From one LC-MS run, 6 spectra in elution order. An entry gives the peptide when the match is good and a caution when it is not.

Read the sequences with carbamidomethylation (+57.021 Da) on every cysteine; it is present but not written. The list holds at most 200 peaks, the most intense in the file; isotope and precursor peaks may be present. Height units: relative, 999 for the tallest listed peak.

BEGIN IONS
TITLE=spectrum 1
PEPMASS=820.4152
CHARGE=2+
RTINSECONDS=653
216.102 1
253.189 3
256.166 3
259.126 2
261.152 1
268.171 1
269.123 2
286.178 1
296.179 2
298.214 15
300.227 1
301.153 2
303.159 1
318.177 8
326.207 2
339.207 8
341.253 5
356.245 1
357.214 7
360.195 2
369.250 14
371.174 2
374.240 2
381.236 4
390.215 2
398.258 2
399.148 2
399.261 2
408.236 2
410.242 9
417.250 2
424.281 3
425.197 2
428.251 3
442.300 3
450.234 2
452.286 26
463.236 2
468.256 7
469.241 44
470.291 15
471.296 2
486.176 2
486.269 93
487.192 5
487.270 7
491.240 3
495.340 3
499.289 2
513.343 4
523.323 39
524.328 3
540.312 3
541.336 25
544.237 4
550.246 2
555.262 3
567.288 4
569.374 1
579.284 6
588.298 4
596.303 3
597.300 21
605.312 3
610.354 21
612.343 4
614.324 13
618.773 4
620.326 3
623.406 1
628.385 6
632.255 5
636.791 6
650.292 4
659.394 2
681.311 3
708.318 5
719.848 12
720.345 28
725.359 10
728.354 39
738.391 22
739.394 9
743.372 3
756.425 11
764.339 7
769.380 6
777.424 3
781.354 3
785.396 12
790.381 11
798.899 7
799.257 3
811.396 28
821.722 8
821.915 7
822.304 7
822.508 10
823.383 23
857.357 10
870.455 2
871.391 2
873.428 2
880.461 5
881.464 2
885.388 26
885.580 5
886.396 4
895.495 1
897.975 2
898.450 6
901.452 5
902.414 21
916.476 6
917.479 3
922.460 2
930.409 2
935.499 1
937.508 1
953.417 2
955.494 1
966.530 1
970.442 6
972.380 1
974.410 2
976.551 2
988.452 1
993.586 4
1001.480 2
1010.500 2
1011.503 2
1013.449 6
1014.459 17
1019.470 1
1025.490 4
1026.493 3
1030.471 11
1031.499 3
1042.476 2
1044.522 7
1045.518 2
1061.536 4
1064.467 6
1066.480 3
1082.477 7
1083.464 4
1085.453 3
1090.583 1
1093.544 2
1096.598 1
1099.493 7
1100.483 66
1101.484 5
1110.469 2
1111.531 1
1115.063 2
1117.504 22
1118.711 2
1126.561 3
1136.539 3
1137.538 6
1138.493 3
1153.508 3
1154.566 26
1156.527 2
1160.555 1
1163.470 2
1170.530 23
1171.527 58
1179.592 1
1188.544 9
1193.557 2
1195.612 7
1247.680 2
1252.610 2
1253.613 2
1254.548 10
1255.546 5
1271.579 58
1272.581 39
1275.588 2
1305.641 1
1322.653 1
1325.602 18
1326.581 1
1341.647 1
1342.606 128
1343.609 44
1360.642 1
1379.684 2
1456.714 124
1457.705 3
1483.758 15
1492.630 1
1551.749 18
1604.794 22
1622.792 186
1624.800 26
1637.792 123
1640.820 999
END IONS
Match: ALLATAS[Dehydrated]QCQQPAGNK (0.45); ALLAT[Dehydrated]ASQCQQPAGNK (0.30)
The peaks do not settle the modification site.
Interpreted peaks (best match): 261.15 y2 | 318.18 y3 | 486.27 y5 | 614.32 y6 | 902.41 y8 | 1030.47 y9 | 1099.49 y10 | 550.25 y10²⁺ | 1170.53 y11 | 1271.58 y12 | 1342.61 y13 | 728.35 y14²⁺ | 298.21 b3 | 369.25 b4 | 470.29 b5 | 541.34 b6 | 610.35 b7 | 898.45 b9 | 1154.57 b11 | 1322.65 b13 | 1379.68 b14 | 301.15 y3-NH3 | 469.24 y5-NH3 | 597.30 y6-NH3 | 725.36 y7-NH3 | 885.39 y8-NH3 | 1013.45 y9-NH3 | 1082.48 y10-NH3 | 1153.51 y11-NH3 | 1254.55 y12-NH3 | 1325.60 y13-NH3 | 719.85 y14-NH3²⁺ | 1551.75 y15-NH3 | 452.29 b5-H2O | 523.32 b6-H2O | 1136.54 b11-H2O | 1137.54 b11-NH3 | 1305.64 b13-NH3 | 341.25 a4 | 442.30 a5 | 513.34 a6 | 870.46 a9 | 1126.56 a11 | 269.12 int AS[Dehydrated]Q | 286.18 int LAT | 357.21 int LATA | 399.26 int LLAT | 486.18 int S[Dehydrated]QCQ | 471.30 b5 isotope | 487.27 y5 isotope | 524.33 b6-H2O isotope | 886.40 y8-NH3 isotope | 1255.55 y12-NH3 isotope | 1272.58 y12 isotope | 1343.61 y13 isotope

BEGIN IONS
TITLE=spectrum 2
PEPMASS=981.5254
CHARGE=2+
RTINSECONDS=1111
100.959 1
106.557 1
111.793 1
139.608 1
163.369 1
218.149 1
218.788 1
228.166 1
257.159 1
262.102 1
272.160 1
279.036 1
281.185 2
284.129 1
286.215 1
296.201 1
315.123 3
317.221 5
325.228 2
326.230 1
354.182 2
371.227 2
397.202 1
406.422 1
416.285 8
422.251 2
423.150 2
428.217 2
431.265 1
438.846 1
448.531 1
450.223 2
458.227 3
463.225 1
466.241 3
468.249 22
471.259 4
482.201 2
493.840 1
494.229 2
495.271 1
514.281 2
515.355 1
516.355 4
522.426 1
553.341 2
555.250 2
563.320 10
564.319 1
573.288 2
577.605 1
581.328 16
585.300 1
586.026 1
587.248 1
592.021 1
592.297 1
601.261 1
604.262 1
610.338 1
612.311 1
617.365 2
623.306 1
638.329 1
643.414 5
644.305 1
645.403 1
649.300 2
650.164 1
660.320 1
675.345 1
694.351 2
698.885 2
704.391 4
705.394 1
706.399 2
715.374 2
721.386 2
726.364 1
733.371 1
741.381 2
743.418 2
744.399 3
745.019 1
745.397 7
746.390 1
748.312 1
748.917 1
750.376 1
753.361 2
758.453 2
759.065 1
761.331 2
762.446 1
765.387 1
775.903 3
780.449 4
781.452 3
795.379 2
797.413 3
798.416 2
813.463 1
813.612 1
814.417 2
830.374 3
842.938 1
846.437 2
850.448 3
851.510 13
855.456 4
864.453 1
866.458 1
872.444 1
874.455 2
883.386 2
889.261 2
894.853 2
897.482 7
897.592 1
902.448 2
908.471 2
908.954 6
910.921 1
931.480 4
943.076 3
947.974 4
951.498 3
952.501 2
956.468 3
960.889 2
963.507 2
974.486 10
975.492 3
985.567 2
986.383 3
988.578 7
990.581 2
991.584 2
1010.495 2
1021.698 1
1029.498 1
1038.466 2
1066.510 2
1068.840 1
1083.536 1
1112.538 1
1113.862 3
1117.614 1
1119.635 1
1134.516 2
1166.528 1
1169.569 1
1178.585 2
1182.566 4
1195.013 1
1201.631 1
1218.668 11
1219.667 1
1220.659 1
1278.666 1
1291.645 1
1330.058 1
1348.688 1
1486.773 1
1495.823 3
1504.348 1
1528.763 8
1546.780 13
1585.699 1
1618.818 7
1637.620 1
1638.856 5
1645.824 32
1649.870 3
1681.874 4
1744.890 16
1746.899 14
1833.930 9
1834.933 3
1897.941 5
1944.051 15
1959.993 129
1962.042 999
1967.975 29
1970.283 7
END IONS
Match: PAIADIYTEHAHQVVVAK (0.90)
Mods: none
Organism: Mus musculus
Residues whose order the peaks leave open: P1-A2, I3-D5
Interpreted peaks: 218.15 y2 | 317.22 y3 | 416.29 y4 | 515.36 y5 | 643.41 y6 | 851.51 y8 | 988.58 y9 | 1117.61 y10 | 1218.67 y11 | 897.48 y16²⁺ | 468.25 b5 | 581.33 b6 | 744.40 b7 | 974.49 b9 | 1182.57 b11 | 660.32 b12²⁺ | 1546.78 b14 | 1645.82 b15 | 1744.89 b16 | 908.47 b17²⁺ | 1201.63 y11-NH3 | 563.32 b6-H2O | 956.47 b9-H2O | 1528.76 b14-H2O | 765.39 b14-NH3²⁺ | 814.42 b15-H2O²⁺ | 864.45 b16-NH3²⁺ | 1962.04 precursor | 564.32 b6-H2O isotope | 975.49 b9 isotope | 1219.67 y11 isotope

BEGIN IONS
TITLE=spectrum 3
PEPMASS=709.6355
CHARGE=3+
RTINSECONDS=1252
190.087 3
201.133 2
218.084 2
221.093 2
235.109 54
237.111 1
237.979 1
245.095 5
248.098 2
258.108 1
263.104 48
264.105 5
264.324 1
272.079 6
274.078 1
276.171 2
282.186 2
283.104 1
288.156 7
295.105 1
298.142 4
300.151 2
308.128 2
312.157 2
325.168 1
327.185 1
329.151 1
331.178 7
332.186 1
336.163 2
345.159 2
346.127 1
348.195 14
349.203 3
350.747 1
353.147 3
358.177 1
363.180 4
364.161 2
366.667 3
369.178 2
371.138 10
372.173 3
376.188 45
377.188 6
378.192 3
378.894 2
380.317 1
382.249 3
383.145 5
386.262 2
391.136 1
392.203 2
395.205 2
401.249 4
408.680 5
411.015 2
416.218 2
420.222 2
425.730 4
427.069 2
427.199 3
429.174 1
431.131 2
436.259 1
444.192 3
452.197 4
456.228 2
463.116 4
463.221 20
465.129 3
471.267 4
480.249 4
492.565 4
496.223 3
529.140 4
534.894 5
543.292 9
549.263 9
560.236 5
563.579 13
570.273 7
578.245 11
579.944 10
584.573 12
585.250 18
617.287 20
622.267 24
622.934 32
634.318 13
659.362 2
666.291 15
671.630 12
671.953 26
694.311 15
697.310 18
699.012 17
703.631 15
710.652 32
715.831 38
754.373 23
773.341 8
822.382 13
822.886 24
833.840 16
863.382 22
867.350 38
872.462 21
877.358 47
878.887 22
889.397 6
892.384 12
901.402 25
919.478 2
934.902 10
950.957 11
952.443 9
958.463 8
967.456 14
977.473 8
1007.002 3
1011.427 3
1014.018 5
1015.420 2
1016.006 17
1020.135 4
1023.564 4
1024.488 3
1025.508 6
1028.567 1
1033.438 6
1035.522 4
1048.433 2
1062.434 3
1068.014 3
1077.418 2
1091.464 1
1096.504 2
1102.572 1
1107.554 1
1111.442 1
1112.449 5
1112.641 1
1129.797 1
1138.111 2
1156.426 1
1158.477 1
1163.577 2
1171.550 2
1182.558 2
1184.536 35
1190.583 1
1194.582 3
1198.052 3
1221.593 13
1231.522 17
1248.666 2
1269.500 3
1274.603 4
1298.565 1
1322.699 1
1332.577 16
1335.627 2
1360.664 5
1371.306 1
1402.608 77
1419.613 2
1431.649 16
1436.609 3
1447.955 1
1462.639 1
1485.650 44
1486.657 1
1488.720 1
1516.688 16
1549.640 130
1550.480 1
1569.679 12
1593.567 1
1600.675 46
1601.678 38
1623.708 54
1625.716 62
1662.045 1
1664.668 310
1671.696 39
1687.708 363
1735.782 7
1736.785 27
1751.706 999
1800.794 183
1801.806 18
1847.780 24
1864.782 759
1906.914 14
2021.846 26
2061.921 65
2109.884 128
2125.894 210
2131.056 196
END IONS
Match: DFLSDMAM[Dioxidation]SEVDRFM[Oxidation]ER (0.25); DFLSDM[Dioxidation]AMSEVDRFM[Oxidation]ER (0.15)
The peaks do not settle the modification site.
Interpreted peaks (best match): 754.37 y5 | 549.26 y8²⁺ | 1184.54 y9 | 1549.64 y12 | 1664.67 y13 | 1751.71 y14 | 584.57 y14³⁺ | 1864.78 y15 | 622.27 y15³⁺ | 263.10 b2 | 376.19 b3 | 463.22 b4 | 578.25 b5 | 369.18 y5-NH3²⁺ | 1485.65 y12-CH4SO | 1600.68 y13-CH4SO | 1687.71 y14-CH4SO | 867.35 y14-H2O²⁺ | 1800.79 y15-CH4SO | 1847.78 y15-NH3 | 245.10 b2-H2O | 358.18 b3-H2O | 560.24 b5-H2O | 235.11 a2 | 348.20 a3 | 703.63 precursor-H2O³⁺ | 264.11 b2 isotope | 377.19 b3 isotope | 378.19 b3 2nd isotope | 1486.66 y12-CH4SO isotope | 1601.68 y13-CH4SO isotope | 1801.81 y15-CH4SO isotope

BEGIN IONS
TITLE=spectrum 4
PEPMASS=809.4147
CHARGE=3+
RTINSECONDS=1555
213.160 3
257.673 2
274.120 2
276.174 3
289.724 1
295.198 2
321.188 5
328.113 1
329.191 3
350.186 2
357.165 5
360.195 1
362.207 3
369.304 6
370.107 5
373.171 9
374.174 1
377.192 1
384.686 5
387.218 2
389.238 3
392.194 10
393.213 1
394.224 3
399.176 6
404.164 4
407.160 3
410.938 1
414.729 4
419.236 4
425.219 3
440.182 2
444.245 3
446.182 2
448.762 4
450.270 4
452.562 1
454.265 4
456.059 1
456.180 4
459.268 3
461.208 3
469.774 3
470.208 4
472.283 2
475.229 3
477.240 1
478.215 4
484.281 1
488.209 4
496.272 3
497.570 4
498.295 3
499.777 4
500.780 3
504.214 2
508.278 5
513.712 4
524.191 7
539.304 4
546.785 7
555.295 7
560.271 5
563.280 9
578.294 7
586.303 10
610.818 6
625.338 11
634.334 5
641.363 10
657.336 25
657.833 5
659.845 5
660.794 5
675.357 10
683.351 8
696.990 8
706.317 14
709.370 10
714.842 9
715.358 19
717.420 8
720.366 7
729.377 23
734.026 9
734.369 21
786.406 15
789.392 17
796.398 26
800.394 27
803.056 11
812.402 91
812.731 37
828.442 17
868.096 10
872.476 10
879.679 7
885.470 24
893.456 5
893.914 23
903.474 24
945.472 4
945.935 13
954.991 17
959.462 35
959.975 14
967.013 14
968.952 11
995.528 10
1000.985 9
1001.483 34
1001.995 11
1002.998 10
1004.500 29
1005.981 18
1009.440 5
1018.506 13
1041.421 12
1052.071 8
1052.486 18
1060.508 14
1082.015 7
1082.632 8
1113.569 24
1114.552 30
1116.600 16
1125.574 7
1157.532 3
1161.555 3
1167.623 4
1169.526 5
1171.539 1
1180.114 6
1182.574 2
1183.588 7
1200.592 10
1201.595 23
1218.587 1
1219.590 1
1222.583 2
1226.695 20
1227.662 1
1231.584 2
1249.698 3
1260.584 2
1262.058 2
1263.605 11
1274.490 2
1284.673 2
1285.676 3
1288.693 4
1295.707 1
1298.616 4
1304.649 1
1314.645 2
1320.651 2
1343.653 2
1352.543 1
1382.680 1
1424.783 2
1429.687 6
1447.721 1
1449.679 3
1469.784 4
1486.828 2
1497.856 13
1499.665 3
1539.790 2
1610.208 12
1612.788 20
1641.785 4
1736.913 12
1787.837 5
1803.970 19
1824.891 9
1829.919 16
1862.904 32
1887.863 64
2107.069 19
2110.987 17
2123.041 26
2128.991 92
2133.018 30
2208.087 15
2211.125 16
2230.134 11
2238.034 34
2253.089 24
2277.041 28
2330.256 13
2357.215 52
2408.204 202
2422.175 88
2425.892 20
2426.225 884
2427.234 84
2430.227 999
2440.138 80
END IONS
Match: KEDVGTVVGIDLGT[Dehydrated]TYSCVGVFK (0.35)
Interpreted peaks: 450.27 y4 | 709.37 y6 | 796.40 y7 | 959.46 y8 | 1060.51 y9 | 1200.59 y11 | 657.34 y12²⁺ | 714.84 y13²⁺ | 373.17 b3 | 729.38 b7 | 828.44 b8 | 414.73 b8²⁺ | 885.47 b9 | 499.78 b10²⁺ | 1113.57 b11 | 2133.02 b21 | 563.28 y10-H2O²⁺ | 1182.57 y11-H2O | 706.32 y13-NH3²⁺ | 1018.51 y20-H2O²⁺ | 675.36 b14-NH3²⁺ | 1612.79 b16-H2O | 2426.23 precursor | 374.17 b3 isotope | 657.83 y12²⁺ isotope | 2427.23 precursor isotope

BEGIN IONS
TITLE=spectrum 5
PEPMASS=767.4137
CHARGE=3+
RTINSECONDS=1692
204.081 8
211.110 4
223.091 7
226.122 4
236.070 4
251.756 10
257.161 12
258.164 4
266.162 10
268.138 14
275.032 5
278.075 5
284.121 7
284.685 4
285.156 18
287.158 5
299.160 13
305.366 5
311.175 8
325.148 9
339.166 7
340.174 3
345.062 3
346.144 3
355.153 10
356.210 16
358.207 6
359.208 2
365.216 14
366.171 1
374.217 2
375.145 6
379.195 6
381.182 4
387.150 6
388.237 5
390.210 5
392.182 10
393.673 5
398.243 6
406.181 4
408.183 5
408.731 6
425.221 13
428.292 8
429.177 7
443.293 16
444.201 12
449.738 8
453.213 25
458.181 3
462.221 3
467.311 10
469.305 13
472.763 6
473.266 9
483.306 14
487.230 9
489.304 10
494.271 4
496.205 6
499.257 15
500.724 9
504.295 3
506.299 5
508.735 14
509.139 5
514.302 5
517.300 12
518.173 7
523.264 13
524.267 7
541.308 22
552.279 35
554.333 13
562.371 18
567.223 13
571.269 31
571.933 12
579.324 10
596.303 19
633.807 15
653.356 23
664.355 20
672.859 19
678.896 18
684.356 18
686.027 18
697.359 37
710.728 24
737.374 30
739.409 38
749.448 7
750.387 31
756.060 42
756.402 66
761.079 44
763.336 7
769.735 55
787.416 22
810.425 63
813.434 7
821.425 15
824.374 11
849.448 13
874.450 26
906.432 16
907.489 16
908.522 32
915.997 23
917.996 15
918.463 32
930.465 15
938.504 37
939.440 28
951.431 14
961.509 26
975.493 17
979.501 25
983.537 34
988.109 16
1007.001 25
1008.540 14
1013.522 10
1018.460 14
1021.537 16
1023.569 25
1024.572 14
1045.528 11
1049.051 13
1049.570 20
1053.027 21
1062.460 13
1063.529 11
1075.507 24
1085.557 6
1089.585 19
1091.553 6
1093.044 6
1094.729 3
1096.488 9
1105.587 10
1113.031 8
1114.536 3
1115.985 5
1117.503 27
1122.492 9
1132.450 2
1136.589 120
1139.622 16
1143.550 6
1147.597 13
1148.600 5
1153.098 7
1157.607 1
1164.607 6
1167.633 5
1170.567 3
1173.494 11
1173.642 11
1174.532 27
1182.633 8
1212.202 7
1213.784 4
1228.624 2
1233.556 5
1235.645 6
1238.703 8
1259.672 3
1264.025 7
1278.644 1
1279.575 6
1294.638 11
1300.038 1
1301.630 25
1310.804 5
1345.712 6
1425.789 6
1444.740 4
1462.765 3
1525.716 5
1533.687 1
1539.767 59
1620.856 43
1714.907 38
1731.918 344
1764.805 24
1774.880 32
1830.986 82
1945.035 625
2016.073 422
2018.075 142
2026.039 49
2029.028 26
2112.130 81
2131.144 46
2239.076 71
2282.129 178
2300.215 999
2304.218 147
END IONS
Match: no confident match

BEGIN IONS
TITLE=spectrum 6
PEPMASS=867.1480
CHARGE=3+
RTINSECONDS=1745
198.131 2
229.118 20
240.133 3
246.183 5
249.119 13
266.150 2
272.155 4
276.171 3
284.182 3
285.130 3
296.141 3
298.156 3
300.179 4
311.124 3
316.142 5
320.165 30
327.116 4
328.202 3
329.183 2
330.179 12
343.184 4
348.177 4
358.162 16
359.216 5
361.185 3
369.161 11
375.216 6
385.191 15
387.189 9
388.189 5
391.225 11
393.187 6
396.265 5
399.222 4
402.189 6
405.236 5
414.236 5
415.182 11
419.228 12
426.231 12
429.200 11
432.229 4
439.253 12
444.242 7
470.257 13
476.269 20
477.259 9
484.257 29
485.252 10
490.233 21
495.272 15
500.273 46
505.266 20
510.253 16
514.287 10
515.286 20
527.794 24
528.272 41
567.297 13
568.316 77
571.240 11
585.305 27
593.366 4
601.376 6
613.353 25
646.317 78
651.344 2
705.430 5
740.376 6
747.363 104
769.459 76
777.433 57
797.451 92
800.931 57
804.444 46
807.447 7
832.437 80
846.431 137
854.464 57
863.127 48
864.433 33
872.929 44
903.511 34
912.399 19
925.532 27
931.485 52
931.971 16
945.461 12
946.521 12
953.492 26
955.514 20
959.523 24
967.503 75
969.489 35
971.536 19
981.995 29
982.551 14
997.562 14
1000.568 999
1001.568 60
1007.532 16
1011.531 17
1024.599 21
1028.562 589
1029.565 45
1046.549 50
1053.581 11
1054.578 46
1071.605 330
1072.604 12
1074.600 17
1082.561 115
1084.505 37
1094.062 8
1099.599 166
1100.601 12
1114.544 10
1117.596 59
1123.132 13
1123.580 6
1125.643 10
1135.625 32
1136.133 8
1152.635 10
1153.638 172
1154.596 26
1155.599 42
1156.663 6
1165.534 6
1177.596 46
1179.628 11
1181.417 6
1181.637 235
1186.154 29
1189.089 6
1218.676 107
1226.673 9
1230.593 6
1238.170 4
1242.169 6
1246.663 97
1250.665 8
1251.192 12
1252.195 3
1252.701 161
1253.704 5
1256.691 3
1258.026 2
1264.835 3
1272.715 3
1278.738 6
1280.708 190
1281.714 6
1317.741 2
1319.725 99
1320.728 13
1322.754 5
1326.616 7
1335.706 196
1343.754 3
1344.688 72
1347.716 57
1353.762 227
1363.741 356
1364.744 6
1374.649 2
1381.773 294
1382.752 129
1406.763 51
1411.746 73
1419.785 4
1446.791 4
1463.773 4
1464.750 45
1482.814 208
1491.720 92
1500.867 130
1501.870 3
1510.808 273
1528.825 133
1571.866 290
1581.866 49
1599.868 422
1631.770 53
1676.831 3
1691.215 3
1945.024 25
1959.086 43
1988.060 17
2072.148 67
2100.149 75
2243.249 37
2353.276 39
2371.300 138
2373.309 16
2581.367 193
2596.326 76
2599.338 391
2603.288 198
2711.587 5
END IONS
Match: VET[Formyl]GILRPGMVVTFAPVNITTEVK (0.55); VETGILRPGMVVT[Formyl]FAPVNITTEVK (0.25)
The peaks do not settle the modification site.
Interpreted peaks (best match): 246.18 y2 | 476.27 y4 | 804.44 y7 | 903.51 y8 | 1000.57 y9 | 1071.61 y10 | 1218.68 y11 | 1319.73 y12 | 1959.09 y18 | 2072.15 y19 | 2371.30 y22 | 1186.15 y22²⁺ | 1250.67 y23²⁺ | 229.12 b2 | 358.16 b3 | 415.18 b4 | 528.27 b5 | 797.45 b7 | 399.22 b7²⁺ | 1082.56 b10 | 1181.64 b11 | 1280.71 b12 | 1381.77 b13 | 1528.83 b14 | 1599.87 b15 | 955.51 b18²⁺ | 982.55 y9-H2O | 1053.58 y10-H2O | 1054.58 y10-NH3 | 527.79 y10-NH3²⁺ | 971.54 y18-NH3²⁺ | 2353.28 y22-H2O | 1242.17 y23-NH3²⁺ | 510.25 b5-H2O | 1363.74 b13-H2O | 1510.81 b14-H2O | 1581.87 b15-H2O | 946.52 b18-H2O²⁺ | 387.19 a4 | 500.27 a5 | 769.46 a7 | 1153.64 a11 | 1252.70 a12 | 1353.76 a13 | 1571.87 a15 | 329.18 int NIT | 385.19 int PGMV | 419.23 int VTFA | 429.20 int ET[Formyl]GI | 484.26 int PGMVV | 585.31 int PGMVVT | 388.19 a4 isotope | 1001.57 y9 isotope | 1072.60 y10 isotope | 1253.70 a12 isotope | 1281.71 b12 isotope | 1320.73 y12 isotope | 1364.74 b13-H2O isotope

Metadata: Taxon: Mus musculus. Camk2a+ excitatory neurons in mice were labelled in vivo with a cell-type-specific BONCAT tool (mutant PheRS expressed under Camk2a-Cre), brain regions were dissected, and labelled nascent proteins were enriched and analysed by LC-MS. These runs compare cortex from a BONCAT transgenic mouse with a wild-type background control to identify labelled neuronal proteins. Sample details: extract: BONCAT-labelled protein enrichment (DBCO beads). For digestion, trypsin was used. The data come from timsTOF Pro.